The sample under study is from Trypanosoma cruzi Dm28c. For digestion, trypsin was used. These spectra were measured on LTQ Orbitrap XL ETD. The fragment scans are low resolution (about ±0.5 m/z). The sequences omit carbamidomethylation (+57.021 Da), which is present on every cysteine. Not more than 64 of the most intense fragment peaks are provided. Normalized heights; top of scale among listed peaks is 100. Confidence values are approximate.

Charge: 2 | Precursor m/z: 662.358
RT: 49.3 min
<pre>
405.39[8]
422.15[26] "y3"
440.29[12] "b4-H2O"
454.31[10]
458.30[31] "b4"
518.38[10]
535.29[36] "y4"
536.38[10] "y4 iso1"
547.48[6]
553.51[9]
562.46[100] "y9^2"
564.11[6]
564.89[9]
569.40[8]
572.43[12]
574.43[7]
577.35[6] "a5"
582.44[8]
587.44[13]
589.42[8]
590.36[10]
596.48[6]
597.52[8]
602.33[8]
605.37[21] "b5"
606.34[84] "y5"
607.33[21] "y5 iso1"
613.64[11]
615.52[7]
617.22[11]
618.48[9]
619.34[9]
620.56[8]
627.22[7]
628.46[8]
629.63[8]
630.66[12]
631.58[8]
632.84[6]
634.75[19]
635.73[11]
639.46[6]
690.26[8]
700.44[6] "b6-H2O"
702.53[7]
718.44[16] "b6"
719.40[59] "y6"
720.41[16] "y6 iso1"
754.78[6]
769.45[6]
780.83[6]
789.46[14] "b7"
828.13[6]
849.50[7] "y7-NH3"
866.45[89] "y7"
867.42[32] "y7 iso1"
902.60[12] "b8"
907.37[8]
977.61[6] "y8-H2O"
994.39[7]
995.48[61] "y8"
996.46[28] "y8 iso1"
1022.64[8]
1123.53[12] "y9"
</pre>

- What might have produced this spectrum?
  SLKEFLAICSR
Estimated confidence: confident, 99%

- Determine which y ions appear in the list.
  y3, y4, y5, y6, y7, y8 and y9.

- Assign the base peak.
  m/z 562.46 is due to y9^2, that is, the last 9 residues (KEFLAICSR), charge 2+.

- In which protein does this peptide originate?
  Large ribosomal subunit protein eL38 (TCDM_07391, V5DAL2), residues 7 to 17.

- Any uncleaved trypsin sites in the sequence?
  1 missed, following K3.